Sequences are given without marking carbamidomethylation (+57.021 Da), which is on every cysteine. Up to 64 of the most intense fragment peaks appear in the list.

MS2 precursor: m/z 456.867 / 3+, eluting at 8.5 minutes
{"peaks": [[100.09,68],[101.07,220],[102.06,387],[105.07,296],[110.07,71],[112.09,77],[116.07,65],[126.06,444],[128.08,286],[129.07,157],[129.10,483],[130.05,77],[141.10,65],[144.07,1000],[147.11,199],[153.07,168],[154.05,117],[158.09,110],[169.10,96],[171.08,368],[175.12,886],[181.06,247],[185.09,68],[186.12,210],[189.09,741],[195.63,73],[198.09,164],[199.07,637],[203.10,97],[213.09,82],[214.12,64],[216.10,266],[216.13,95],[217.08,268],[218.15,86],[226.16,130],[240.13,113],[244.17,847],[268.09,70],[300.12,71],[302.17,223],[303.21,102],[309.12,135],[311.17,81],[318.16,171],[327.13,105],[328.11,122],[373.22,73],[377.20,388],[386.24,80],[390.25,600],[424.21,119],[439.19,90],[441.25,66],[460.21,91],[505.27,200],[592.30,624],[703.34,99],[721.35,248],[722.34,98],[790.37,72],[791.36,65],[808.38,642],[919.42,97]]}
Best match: DTESQSESDSKR (99%)
Mods: none
Calculated mass: 1367.5801 Da
Cleavages seen: 8 of 11
Taxon: Drosophila melanogaster
Measured neutral mass: 1367.579 Da
Peak identities: 175.12: y1, 303.21: y2, 390.25: y3, 195.63: y3^2, 505.27: y4, 592.30: y5, 721.35: y6, 808.38: y7, 217.08: b2, 158.09: y1-17, 373.22: y3-17, 703.34: y6-18, 790.37: y7-18, 791.36: y7-17, 919.42: y8-17, 460.21: y8-17^2, 199.07: b2-18, 328.11: b3-18, 189.09: a2, 101.07: imm Q, 102.06: imm E, 112.09: imm R-17

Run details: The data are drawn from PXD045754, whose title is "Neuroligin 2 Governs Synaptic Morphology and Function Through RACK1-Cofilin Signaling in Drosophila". Sample organism: Drosophila melanogaster. Sample conditions: extract: affinity pull-down. The proteins had been digested by trypsin. Fragmentation by HCD; spectra measured on Q Exactive.